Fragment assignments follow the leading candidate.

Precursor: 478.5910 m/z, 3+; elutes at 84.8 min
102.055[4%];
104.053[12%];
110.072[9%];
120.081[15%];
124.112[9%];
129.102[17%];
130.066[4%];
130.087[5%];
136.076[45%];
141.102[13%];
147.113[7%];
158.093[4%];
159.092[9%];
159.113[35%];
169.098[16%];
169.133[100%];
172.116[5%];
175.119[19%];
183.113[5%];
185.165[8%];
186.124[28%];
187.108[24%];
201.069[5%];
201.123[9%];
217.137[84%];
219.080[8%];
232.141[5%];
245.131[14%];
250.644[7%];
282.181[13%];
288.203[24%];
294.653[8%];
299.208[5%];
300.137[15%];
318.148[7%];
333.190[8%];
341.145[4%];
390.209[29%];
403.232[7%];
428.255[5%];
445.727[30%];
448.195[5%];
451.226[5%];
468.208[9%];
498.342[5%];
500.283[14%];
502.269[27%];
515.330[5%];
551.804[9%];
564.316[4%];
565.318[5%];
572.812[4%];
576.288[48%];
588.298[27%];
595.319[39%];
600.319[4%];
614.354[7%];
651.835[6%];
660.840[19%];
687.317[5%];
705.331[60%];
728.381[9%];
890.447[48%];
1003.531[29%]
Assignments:
175.12 → y1
232.14 → y2
333.19 → y3
390.21 → y4
576.29 → y5
705.33 → y6
890.45 → y7
445.73 → y7²⁺
1003.53 → y8
502.27 → y8²⁺
551.80 → y9²⁺
595.32 → y10²⁺
660.84 → y11²⁺
245.13 → b2
158.09 → y1-NH3
687.32 → y6-H2O
651.84 → y11-H2O²⁺
217.14 → a2
159.11 → internal SV-CO
169.10 → internal SV-H2O
187.11 → internal SV
201.07 → internal MS-H2O
219.08 → internal MS
299.21 → internal IK(+57.02)
300.14 → internal MSV-H2O
318.15 → internal MSV
102.06 → imm. E
104.05 → imm. M
159.09 → imm. W
Likeliest peptide: IMSVIK(+57.02)EWGTGR [very likely]
Elemental formula: C63H104N18O18S; Monoisotopic mass: 1432.7497 Da; Species: Mus musculus; Neutral mass: 1432.751 Da; Order not shown by the fragments: none

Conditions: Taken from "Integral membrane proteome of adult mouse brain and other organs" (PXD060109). Sample source (organism): Mus musculus. Protease: trypsin.